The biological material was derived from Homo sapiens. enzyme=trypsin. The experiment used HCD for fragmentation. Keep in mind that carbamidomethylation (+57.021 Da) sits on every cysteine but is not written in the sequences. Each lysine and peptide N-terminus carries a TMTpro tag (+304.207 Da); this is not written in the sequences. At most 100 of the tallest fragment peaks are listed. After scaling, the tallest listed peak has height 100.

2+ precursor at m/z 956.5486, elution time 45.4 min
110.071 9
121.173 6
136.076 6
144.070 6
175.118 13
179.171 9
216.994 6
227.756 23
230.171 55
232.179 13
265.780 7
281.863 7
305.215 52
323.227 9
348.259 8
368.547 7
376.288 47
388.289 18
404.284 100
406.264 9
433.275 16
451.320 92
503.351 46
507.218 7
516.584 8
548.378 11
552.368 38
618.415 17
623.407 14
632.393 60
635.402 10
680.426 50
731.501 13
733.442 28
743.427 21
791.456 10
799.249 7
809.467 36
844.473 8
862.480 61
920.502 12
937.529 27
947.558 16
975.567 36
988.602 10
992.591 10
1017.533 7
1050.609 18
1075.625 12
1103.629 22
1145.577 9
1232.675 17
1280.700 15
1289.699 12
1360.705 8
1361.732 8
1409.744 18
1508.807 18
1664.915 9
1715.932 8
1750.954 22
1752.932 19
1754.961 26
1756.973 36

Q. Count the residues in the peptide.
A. It has 12 residues.

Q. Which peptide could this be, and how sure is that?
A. VVETELQEGATK
Certainty: 99%

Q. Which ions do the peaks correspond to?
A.
  451.320 y1
  552.368 y2
  623.407 y3
  680.426 y4
  809.467 y5
  937.529 y6
  1050.609 y7
  1280.700 y9
  1409.744 y10
  1508.807 y11
  404.284 b1
  503.351 b2
  632.393 b3
  733.442 b4
  862.480 b5
  975.567 b6
  1103.629 b7
  1232.675 b8
  1289.699 b9
  791.456 y5-H2O
  920.502 y6-NH3
  844.473 b5-H2O
  376.288 a1
  1075.625 a7
  305.215 cleaved tag

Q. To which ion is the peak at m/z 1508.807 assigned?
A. At m/z 1508.807: y11, corresponding to the last 11 residues (VETELQEGATK), charge 1+.

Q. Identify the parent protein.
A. Biorientation of chromosomes in cell division protein 1-like 1 (BOD1L1, Q8NFC6), residues 923 to 934.

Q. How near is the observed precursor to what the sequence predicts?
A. +0.9 ppm, based on a calculated m/z of 956.5478.

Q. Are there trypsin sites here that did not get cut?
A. None.